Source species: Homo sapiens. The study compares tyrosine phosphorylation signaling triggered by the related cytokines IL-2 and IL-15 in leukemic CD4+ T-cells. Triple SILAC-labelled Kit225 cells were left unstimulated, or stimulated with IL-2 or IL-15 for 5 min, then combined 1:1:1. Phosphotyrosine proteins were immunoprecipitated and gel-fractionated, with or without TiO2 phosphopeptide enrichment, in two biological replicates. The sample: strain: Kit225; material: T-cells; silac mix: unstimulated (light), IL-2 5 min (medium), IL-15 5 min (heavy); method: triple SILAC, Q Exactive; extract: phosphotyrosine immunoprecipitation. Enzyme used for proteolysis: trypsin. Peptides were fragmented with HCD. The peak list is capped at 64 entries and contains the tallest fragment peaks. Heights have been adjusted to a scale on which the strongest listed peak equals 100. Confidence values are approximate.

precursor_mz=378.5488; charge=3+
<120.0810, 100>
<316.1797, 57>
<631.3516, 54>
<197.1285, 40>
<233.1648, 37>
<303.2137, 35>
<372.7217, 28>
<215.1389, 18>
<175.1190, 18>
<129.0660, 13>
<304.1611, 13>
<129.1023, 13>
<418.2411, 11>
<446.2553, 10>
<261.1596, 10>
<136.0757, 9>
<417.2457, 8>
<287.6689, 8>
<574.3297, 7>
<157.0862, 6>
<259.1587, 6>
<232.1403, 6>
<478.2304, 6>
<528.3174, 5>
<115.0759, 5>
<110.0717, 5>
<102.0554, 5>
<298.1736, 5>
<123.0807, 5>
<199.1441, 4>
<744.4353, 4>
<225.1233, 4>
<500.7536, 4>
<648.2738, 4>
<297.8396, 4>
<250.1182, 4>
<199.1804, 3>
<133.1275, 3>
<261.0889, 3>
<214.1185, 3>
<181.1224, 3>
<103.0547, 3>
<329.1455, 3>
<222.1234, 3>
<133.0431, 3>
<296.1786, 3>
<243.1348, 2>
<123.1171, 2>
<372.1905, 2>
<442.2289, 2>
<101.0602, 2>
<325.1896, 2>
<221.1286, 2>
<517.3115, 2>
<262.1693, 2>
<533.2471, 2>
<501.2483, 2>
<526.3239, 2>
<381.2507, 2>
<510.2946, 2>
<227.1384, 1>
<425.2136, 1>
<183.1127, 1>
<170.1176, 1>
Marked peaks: 175.1190 = y1 +R; 303.2137 = y2 +K; 418.2411 = y3 +D; 517.3115 = y4 +V; 259.1587 = y4++; 574.3297 = y5 +G; 287.6689 = y5++; 631.3516 = y6 +G; 316.1797 = y6++; 744.4353 = y7 +L; 372.7217 = y7++; 446.2553 = y8++ +F; 297.8396 = y8+++; 243.1348 = b2 +Q(deam)I; 225.1233 = b2-H2O; 372.1905 = b3-H2O; 102.0554 = a1; 215.1389 = a2; 214.1185 = int. GGV; 233.1648 = int. IF-CO; 261.1596 = int. IF; 329.1455 = int. GGVD; 120.0810 = immonium F
Ranked matches: {"Q(deam)IFLGGVDKR": "almost certain, 99%"}
Modifications: deamidation on Q1; Molecular formula: C51H84N14O15; Theoretical neutral mass: 1132.6241 Da; Mass error: +0.5 ppm; Share of listed intensity explained: 68%; Protein match: ADP/ATP translocase 2 (SLC25A5, P05141); Measured neutral mass: 1132.625 Da; Order taken from the database: Q1-I2